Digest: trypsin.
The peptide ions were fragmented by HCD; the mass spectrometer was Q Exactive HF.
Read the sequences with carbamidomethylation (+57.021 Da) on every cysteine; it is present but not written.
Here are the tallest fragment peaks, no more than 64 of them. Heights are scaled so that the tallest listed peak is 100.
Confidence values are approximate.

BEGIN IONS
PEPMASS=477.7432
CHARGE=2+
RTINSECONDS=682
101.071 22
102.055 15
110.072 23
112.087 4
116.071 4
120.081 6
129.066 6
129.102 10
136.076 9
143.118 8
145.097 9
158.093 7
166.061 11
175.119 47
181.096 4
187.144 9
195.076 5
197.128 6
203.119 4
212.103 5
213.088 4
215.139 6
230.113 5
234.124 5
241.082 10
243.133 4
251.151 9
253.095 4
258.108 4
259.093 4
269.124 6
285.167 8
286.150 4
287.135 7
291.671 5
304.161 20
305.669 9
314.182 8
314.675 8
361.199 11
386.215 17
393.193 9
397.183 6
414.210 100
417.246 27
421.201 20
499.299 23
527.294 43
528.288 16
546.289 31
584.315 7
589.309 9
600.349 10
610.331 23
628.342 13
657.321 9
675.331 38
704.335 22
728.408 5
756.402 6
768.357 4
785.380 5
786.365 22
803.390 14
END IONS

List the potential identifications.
{"IHDVEWR": 0.98}

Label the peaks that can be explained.
175.12 = y1+ | 361.20 = y2+ | 589.31 = y4+ | 704.34 = y5+ | 421.20 = y6++ | 251.15 = b2+ | 158.09 = y1-NH3+ | 286.15 = y4-H2O++ | 102.06 = immonium E | 110.07 = immonium H | 112.09 = immonium R-NH3